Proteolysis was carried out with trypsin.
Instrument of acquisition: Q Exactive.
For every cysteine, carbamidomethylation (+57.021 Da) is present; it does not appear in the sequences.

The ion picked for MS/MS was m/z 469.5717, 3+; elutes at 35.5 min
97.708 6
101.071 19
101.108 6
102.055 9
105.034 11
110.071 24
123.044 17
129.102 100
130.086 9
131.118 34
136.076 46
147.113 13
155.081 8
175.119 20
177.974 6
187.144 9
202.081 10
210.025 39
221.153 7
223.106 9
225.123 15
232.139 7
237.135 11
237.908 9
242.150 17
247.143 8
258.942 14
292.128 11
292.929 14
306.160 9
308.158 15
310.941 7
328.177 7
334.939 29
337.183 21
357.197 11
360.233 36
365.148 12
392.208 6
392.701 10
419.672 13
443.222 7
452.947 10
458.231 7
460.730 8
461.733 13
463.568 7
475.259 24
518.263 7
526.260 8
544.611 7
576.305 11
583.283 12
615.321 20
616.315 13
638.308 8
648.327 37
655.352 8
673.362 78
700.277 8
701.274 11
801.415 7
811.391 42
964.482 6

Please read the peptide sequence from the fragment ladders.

Precursor at m/z 469.5717 and 3+, hence neutral mass 1405.693 Da.

From a start of water plus a proton (19.018), the y ions read from the C-terminal end:
y1 175.119: +156.101 = R
y2 232.139: +57.020 = G
y3 360.233: +128.094 = K
y4 475.259: +115.026 = a mass that would fit D
y5 576.305: +101.046 = T
y6 673.362: +97.057 = P
y7 801.415: +128.053 = Q
y8 964.482: +163.067 = Y
Subtract the last y ion from the whole peptide (MH+): 442.22 = a gap that this step does not resolve

b series, read from the N-terminus, beginning at a proton (1.007):
b2 242.150: +241.143 = tentatively L/I + Q, order unknown
b4 443.222: +201.072 = tentatively N + S, order unknown

Together the steps give (241.143 Da)(201.072 Da)YQPT(115.026 Da)KGR, with each open stretch written as its mass.

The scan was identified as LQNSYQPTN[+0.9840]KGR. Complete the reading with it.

The gap of 241.143 is LQ, calculated 241.143.
The gap of 201.072 is NS, calculated 201.075.
The gap of 115.026 is N[+0.9840], calculated 115.027.
The whole peptide comes to 1405.695 Da, against 1405.693 measured.

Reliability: 99%
Fragment ions: y6+ at 673.36 | Imm-Y at 136.08 | y3+ at 360.23 | y4+ at 475.26 | y6++ at 337.18 | y1+ at 175.12 | Imm-Q at 101.07 | b2+ at 242.15 | b2-NH3+ at 225.12 | y10++ at 583.28 | y5+ at 576.31 | y7-NH3++ at 392.70 | y11-H2O++ at 638.31 | y9++ at 526.26 | y6-H2O+ at 655.35 | parent-H2O+++ at 463.57 | y4-NH3+ at 458.23 | y2+ at 232.14 | y6-H2O++ at 328.18 | y7+ at 801.42 | b4+ at 443.22 | y7-H2O++ at 392.21 | y8+ at 964.48 | Imm-K at 101.11